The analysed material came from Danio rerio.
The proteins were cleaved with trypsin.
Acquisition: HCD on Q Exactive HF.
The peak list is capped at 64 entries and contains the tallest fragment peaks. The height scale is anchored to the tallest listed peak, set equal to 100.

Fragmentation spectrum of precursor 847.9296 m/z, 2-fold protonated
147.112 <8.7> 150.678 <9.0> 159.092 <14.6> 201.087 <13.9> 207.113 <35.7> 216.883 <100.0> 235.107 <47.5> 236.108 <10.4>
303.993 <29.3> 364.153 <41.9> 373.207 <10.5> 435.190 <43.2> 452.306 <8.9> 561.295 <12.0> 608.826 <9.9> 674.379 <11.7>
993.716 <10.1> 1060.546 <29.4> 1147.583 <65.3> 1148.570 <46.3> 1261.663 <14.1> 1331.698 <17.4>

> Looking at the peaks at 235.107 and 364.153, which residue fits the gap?
Subtraction gives 129.046, which matches the residue mass of glutamate (E) (129.043).

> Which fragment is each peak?
147.112 y1 +K; 561.295 y5; 674.379 y6 +L; 1060.546 y10; 1147.583 y11 +S; 1331.698 y13 +AI; 235.107 b2 +AY; 364.153 b3 +E; 435.190 b4 +A; 207.113 a2; 201.087 int(EA)

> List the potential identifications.
AYEAISGTDILDAIDK, 0.99

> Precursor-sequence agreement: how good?
The calculated value is m/z 847.9278, and the resulting error is +2.1 ppm.

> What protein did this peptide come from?
Annexin (anxa13, Q6PHG3), residues 211 to 226.

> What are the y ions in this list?
y1, y5, y6, y10, y11 and y13.

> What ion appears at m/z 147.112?
The annotation at m/z 147.112 is y1, which stands for the last residue (K), charge 1+.